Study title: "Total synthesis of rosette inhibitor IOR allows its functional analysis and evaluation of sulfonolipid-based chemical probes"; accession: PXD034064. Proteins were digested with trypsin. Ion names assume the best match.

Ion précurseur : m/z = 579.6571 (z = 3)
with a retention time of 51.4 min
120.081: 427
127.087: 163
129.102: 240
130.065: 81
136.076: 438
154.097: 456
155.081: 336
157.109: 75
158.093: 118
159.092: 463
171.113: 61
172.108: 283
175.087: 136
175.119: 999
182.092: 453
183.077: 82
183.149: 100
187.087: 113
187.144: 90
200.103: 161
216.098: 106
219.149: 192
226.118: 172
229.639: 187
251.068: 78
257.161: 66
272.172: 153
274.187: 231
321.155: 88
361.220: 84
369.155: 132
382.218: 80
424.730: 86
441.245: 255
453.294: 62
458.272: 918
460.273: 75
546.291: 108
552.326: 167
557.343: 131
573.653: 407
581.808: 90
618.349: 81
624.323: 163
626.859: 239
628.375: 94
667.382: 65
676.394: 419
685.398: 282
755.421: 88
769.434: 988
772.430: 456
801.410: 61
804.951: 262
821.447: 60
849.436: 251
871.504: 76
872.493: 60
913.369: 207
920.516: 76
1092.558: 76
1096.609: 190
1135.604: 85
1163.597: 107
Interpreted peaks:
  157.109 y1-H2O
  158.093 y1-NH3
  159.092 imm W
  171.113 internal-AV
  172.108 a2
  175.119 y1
  182.092 b2-H2O
  183.077 b2-NH3
  200.103 b2
  216.098 internal-SGA
  226.118 internal-PQ
  229.639 y4(2+)
  257.161 y2-NH3
  274.187 y2
  361.220 y3
  369.155 b3-NH3
  382.218 internal-RPQ
  424.730 b7-H2O(2+)
  441.245 y4-NH3
  458.272 y4
  546.291 b10-H2O(2+)
  557.343 y5
  573.653 precursor-H2O(3+)
  581.808 b11-H2O(2+)
  618.349 y12-NH3(2+)
  624.323 b5-NH3
  626.859 y12(2+)
  628.375 y6
  667.382 y7-H2O
  676.394 y13(2+)
  685.398 y7
  769.434 y14(2+)
  772.430 y8
  804.951 y15(2+)
  849.436 b7-NH3
  871.504 y9
  1092.558 b10-NH3
  1096.609 y11
  1163.597 b11-NH3
ID: QAWVRPQVSGAVPSVR (0.99)
Mods: none
Calculated monoisotopic mass: 1735.9482 Da
Error: +0.7 ppm
Source protein: Galactose oxidase (PTSG_05386, F2UA98)
Position in protein: 271-286